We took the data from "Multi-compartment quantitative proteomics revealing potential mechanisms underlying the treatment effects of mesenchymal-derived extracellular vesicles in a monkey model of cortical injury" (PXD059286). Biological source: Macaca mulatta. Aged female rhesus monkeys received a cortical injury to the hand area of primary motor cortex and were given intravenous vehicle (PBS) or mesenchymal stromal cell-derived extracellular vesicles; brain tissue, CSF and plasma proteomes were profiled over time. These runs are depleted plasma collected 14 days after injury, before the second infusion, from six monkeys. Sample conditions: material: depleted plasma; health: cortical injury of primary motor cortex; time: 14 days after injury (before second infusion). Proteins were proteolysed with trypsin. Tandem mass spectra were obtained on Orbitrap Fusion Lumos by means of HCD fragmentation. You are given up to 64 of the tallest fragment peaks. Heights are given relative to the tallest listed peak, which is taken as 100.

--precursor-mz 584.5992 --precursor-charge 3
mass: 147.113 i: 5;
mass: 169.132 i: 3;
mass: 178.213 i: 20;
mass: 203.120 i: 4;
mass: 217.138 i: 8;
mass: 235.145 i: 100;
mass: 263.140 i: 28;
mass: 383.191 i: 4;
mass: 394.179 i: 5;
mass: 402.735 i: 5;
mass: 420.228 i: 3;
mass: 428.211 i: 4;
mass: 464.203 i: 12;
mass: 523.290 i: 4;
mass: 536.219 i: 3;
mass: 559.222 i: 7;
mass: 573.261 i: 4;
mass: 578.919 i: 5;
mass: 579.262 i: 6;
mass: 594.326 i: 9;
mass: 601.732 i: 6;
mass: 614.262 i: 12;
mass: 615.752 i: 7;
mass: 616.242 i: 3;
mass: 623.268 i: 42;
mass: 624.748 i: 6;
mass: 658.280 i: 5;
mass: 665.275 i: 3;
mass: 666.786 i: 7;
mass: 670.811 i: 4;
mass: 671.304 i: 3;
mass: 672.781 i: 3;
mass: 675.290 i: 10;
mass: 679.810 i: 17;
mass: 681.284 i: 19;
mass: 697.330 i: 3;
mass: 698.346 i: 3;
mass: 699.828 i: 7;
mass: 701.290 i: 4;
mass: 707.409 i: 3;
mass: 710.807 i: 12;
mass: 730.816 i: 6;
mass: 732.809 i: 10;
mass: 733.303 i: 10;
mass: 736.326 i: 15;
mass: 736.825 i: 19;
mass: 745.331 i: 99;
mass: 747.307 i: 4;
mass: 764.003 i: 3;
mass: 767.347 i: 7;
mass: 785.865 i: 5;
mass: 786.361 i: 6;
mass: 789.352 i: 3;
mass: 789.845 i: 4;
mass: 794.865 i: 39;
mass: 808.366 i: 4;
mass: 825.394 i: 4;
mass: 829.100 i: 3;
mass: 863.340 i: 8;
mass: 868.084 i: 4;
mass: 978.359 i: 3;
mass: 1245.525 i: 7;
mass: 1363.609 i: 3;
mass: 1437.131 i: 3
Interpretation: YVMLPVADQYNC(cam)IK with a calcium ion in place of two protons (+37.947 Da) (unlocalised)
Estimated confidence: 0.90
Other candidates: n/a
Neutral mass: 1750.776 Da
Fragment annotation: {"y(1)": 147.113, "y(3)": 420.228, "y(5)": 697.330, "y(6)": 825.394, "y(7)": 978.359, "y(10)": 1245.525, "y(10)++": 623.268, "y(11)++": 679.810, "y(12)++": 745.331, "y(13)++": 794.865, "b(2)": 263.140, "b(3)": 394.179, "y(6)-NH3": 808.366, "y(10)-H2O++": 614.262, "y(11)-H2O++": 670.811, "y(11)-NH3++": 671.304, "y(12)-H2O++": 736.326, "y(12)-NH3++": 736.825, "y(13)-H2O++": 785.865, "a(2)": 235.145, "parent-NH3+++": 578.919, "y(13)-H2O++ iso1": 786.361}